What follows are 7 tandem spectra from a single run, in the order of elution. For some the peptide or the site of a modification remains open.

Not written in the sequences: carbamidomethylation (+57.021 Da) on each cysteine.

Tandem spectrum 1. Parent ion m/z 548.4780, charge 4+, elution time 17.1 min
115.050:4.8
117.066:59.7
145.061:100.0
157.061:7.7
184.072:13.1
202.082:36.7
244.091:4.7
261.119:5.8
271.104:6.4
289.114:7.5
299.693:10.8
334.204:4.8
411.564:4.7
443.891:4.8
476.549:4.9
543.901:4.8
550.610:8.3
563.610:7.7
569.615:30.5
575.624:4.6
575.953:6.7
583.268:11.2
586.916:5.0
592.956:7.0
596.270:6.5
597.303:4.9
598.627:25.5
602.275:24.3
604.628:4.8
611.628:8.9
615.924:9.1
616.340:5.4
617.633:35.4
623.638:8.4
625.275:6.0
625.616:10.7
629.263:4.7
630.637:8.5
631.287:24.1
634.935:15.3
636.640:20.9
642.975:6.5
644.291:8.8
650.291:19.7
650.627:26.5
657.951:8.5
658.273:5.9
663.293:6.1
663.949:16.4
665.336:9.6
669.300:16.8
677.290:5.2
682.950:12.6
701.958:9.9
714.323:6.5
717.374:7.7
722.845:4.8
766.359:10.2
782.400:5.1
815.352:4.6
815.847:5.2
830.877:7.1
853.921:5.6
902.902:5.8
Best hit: SGGSGSESDHTTRS[Phospho]S[Phospho]LRGPR - very low or SGGSGSESDHT[Phospho]TRSS[Phospho]LRGPR - very low or SGGSGSESDHTT[Phospho]RSS[Phospho]LRGPR - very low or SGGSGSESDHT[Phospho]TRS[Phospho]SLRGPR - very low
Peak annotations (top candidate): 299.693 -> y5^2, 714.323 -> y11^2, 476.549 -> y11^3, 815.352 -> y13^2, 543.901 -> y13^3, 586.916 -> y14^3, 615.924 -> y15^3, 634.935 -> y16^3, 663.949 -> y17^3, 682.950 -> y18^3, 701.958 -> y19^3, 145.061 -> b2, 202.082 -> b3, 289.114 -> b4, 334.204 -> y6-H3PO4^2, 665.336 -> y11-H3PO4^2, 722.845 -> y12-H3PO4^2, 766.359 -> y13-H3PO4^2, 830.877 -> y14-H3PO4^2, 902.902 -> y16-H3PO4^2, 184.072 -> b3-H2O, 271.104 -> b4-H2O, 117.066 -> a2, 261.119 -> a4, 115.050 -> internal GG, 815.847 -> y13^2+i

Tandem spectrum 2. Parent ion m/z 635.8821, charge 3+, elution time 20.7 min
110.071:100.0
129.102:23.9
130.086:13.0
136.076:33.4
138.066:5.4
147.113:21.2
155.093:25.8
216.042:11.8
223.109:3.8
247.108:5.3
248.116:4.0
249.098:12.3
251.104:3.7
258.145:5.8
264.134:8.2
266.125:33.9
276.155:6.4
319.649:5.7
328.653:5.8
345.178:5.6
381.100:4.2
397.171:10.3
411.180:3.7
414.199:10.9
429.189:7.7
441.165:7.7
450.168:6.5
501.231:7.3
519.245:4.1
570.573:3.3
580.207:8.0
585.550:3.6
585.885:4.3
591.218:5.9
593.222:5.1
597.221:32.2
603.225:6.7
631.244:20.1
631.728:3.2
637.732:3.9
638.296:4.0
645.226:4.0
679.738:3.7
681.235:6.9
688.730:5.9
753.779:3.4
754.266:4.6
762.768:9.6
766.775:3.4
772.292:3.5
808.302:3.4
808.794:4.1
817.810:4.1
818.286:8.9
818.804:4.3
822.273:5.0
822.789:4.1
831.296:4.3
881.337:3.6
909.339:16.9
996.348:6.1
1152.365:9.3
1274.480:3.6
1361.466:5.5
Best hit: HQYSDYDY[Phospho]HSSS[Phospho]EK - low or HQYSDYDY[Phospho]HSS[Phospho]SEK - very low or HQYSDYDY[Phospho]HS[Phospho]SSEK - very low
Peak annotations (top candidate): 147.113 -> y1, 276.155 -> y2, 754.266 -> y6, 266.125 -> b2, 429.189 -> b3, 631.244 -> b5, 909.339 -> b7, 1152.365 -> b8, 645.226 -> b9^2, 688.730 -> b10^2, 129.102 -> y1-H2O, 130.086 -> y1-NH3, 258.145 -> y2-H2O, 345.178 -> y3-H3PO4, 519.245 -> y5-H3PO4, 328.653 -> y6-H3PO4^2, 450.168 -> y7-H3PO4^2, 248.116 -> b2-H2O, 249.098 -> b2-NH3, 411.180 -> b3-H2O, 679.738 -> b10-H2O^2, 881.337 -> a7, 603.225 -> precursor-H3PO4^3, 223.109 -> internal YS-CO, 251.104 -> internal YS, 110.071 -> immonium H, 136.076 -> immonium Y, 216.042 -> immonium Y(ph)

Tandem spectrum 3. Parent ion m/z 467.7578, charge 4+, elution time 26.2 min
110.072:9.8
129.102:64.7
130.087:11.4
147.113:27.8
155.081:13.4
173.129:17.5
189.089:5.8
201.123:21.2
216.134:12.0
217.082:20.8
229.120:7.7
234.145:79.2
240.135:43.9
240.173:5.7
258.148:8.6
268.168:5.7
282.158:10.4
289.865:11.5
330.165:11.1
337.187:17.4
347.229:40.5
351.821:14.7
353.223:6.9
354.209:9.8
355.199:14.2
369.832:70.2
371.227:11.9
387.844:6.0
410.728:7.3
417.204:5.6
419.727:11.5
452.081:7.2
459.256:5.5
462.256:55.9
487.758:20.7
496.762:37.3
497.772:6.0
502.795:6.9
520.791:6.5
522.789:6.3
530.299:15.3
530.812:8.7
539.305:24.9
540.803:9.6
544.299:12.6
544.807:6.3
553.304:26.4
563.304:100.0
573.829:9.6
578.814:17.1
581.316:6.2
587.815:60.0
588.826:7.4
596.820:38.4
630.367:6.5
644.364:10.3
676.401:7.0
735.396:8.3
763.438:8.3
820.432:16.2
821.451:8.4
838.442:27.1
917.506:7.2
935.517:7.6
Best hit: EKIKSDHPGISITDLSK - very high
Peak annotations: 147.113 -> y1, 234.145 -> y2, 347.229 -> y3, 462.256 -> y4, 563.304 -> y5, 282.158 -> y5^2, 258.148 -> b2, 371.227 -> b3, 838.442 -> b7, 419.727 -> b7^2, 496.762 -> b9^2, 553.304 -> b10^2, 596.820 -> b11^2, 129.102 -> y1-H2O, 130.087 -> y1-NH3, 216.134 -> y2-H2O, 240.135 -> b2-H2O, 820.432 -> b7-H2O, 487.758 -> b9-H2O^2, 544.299 -> b10-H2O^2, 587.815 -> b11-H2O^2, 155.081 -> internal PG, 173.129 -> internal IS-CO, 189.089 -> internal TD-CO, 201.123 -> internal IS, 217.082 -> internal TD, 229.120 -> internal DL, 268.168 -> internal PGI, 330.165 -> internal ITD, 355.199 -> internal PGIS, 110.072 -> immonium H

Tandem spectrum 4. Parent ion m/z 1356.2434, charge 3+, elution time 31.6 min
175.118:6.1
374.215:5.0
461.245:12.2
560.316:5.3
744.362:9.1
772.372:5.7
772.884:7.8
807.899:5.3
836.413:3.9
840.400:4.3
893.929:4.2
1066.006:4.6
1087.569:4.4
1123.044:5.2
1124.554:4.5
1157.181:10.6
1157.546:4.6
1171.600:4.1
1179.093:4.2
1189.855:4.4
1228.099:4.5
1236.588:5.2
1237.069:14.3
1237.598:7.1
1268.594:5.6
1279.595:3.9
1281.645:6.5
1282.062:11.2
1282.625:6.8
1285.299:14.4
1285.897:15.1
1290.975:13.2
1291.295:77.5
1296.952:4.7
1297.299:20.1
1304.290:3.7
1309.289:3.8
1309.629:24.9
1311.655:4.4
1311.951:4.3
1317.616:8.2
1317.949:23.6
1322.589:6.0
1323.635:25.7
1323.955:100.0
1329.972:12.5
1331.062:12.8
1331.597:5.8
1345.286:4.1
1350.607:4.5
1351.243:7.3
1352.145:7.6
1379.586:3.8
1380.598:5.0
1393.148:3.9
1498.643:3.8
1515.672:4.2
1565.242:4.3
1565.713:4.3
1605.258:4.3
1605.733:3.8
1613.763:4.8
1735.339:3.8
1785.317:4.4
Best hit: TGGIGDSRPPSFHPHAGGGSQENLDNDT[Phospho]ETDS[Phospho]LVSAQR - very low or TGGIGDSRPPSFHPHAGGGSQENLDNDTET[Phospho]DS[Phospho]LVSAQR - very low or TGGIGDSRPPSFHPHAGGGS[Phospho]QENLDNDTETDS[Phospho]LVSAQR - very low
Peak annotations (top candidate): 175.118 -> y1, 374.215 -> y3, 461.245 -> y4, 560.316 -> y5, 840.400 -> y7, 744.362 -> b8, 1309.629 -> b13, 772.372 -> b15^2, 807.899 -> b16^2, 836.413 -> b17^2, 1236.588 -> b25^2, 1282.062 -> y24-H3PO4^2, 1281.645 -> a13

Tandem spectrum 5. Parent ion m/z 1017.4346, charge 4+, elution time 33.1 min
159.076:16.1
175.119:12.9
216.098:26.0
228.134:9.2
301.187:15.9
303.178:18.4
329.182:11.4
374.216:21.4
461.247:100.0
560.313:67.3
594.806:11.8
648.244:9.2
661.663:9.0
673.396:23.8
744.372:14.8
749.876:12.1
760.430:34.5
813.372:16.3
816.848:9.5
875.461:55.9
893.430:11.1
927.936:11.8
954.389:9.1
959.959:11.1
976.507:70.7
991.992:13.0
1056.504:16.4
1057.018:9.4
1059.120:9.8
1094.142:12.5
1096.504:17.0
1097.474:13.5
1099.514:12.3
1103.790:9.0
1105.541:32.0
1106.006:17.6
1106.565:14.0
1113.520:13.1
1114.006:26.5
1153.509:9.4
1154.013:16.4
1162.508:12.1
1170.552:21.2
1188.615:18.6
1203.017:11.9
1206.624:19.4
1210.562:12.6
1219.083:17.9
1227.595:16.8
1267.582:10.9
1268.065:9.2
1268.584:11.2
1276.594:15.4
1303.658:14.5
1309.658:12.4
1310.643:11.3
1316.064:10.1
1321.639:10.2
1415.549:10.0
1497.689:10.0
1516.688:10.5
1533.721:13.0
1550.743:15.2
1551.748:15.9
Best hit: TGGIGDSRPPSFHPHAGGGS[Phospho]QENLDNDT[Phospho]ETDSLVSAQR - moderate or TGGIGDSRPPS[Phospho]FHPHAGGGSQENLDNDT[Phospho]ETDSLVSAQR - very low or TGGIGDSRPPS[Phospho]FHPHAGGGS[Phospho]QENLDNDTETDSLVSAQR - very low
Peak annotations (top candidate): 175.119 -> y1, 303.178 -> y2, 374.216 -> y3, 461.247 -> y4, 560.313 -> y5, 673.396 -> y6, 760.430 -> y7, 875.461 -> y8, 976.507 -> y9, 1105.541 -> y10, 159.076 -> b2, 216.098 -> b3, 329.182 -> b4, 744.372 -> b8, 893.430 -> b19^2, 1162.508 -> b23^2, 927.936 -> b20-H3PO4^2, 1113.520 -> b23-H3PO4^2, 301.187 -> a4, 228.134 -> internal NL

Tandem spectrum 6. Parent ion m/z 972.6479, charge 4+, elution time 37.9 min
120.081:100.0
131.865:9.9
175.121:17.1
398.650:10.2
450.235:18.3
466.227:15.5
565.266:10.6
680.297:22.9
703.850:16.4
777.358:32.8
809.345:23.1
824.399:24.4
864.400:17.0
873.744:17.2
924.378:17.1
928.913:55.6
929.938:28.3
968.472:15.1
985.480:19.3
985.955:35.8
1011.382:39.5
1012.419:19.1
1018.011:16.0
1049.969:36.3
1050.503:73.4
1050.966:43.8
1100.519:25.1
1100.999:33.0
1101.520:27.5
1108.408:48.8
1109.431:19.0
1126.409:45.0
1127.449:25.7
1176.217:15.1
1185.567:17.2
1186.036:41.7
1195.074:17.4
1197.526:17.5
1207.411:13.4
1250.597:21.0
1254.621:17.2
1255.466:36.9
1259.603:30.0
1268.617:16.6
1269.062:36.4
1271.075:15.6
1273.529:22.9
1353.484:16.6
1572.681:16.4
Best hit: RREPGGYDSSSTLM[Oxidation]SSELETTS[Phospho]FFDSDEDDSTSR - low or RREPGGYDSSSTLM[Oxidation]SSELETT[Phospho]SFFDSDEDDSTSR - very low or RREPGGYDSSSTLM[Oxidation]SSELETTSFFDS[Phospho]DEDDSTSR - very low or RREPGGYDSSSTLM[Oxidation]SSELET[Phospho]TSFFDSDEDDSTSR - very low
Peak annotations (top candidate): 175.121 -> y1, 450.235 -> y4, 565.266 -> y5, 680.297 -> y6, 809.345 -> y7, 924.378 -> y8, 1011.382 -> y9, 1126.409 -> y10, 466.227 -> b8^2, 703.850 -> b13^2, 777.358 -> b14^2, 864.400 -> b16^2, 928.913 -> b17^2, 1049.969 -> b19^2, 1100.519 -> b20^2, 1108.408 -> y10-H2O, 1255.466 -> y11-H2O, 120.081 -> immonium F

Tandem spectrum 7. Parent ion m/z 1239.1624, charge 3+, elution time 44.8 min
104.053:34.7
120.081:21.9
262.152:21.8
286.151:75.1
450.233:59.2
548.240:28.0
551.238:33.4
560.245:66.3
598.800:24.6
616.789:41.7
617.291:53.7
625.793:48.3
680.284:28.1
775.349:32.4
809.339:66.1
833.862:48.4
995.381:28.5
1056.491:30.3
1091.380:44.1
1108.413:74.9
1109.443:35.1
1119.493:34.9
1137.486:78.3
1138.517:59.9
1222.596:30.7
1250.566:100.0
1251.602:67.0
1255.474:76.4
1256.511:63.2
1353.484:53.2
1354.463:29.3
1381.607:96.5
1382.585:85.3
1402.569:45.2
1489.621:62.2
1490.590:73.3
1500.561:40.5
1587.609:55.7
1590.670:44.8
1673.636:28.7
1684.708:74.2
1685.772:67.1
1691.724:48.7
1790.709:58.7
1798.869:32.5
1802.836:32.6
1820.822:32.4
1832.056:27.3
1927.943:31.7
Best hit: REPGGYDSSSTLMSSELETTSFFDS[Phospho]DEDDSTSR - high
Peak annotations: 262.152 -> y2, 450.233 -> y4, 680.284 -> y6, 809.339 -> y7, 286.151 -> b2, 775.349 -> b7, 1137.486 -> b11, 1250.566 -> b12, 625.793 -> b12^2, 1381.607 -> b13, 1684.708 -> b16, 548.240 -> y5-NH3, 1108.413 -> y10-H3PO4, 1255.474 -> y11-H3PO4, 560.245 -> b11-H2O^2, 616.789 -> b12-H2O^2, 833.862 -> b16-H2O^2, 104.053 -> immonium M, 120.081 -> immonium F, 617.291 -> b12-H2O^2+i

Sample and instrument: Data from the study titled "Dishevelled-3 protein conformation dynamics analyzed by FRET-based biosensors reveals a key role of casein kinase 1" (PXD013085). The sample is from Homo sapiens. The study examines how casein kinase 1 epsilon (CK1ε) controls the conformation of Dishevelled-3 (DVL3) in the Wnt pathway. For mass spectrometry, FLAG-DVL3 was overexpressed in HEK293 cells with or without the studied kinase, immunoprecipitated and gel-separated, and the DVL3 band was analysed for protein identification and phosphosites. Recorded for this sample: strain: HEK293; material: immunoprecipitated FLAG-DVL3 gel band from cells; genotype: FLAG-DVL3 overexpression; extract: TiO2 phosphopeptide enrichment; method: nanoLC-MS/MS DDA HCD, 65 min gradient. The proteins had been digested by trypsin. MS2 fragmentation method: HCD.